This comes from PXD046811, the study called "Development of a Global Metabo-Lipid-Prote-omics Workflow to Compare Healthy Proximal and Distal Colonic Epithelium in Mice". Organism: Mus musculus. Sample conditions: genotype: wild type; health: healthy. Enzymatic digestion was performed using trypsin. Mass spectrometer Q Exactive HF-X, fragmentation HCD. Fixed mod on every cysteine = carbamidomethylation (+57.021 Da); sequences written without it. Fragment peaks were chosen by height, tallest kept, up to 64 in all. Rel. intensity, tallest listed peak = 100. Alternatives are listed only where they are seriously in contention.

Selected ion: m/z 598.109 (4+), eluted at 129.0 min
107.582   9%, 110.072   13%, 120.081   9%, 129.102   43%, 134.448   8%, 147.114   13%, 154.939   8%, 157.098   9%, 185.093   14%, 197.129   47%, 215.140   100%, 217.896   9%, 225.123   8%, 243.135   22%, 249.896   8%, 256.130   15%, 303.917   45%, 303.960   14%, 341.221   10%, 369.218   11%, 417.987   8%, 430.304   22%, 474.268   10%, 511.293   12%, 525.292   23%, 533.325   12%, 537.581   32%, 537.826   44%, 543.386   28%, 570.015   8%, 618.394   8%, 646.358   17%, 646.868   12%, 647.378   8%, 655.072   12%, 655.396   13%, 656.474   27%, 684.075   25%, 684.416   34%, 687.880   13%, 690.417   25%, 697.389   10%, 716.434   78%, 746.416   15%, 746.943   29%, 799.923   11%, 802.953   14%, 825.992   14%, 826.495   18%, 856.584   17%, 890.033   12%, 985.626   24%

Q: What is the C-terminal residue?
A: Lysine, i.e. K.

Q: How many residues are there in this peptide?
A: It has 23 residues.

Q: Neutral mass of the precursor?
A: The neutral mass is 2388.407 Da, from (m/z − 1.00728) × 4.

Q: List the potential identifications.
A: ELPSALKSALSGHLETVILGLLK, probability 99%

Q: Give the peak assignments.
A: 215.140 (a(2)), 716.434 (y(21)+++), 129.102 (y(1)-H2O), 537.581 (y(21)++++), 543.386 (y(5)), 656.474 (y(6)), 690.417 (y(13)++), 684.075 (y(20)+++), 985.626 (y(9)), 430.304 (y(4)), 243.135 (b(2)), 826.495 (y(16)++ M+1), 856.584 (y(8)), 646.358 (b(13)++), 256.130 (internal PSA), 185.093 (internal PS), 825.992 (y(16)++), 147.114 (y(1)), 110.072 (H immonium), 655.072 (y(19)+++), 890.033 (y(17)++), 157.098 (internal PS-CO), 618.394 (y(11)++), 225.123 (b(2)-H2O)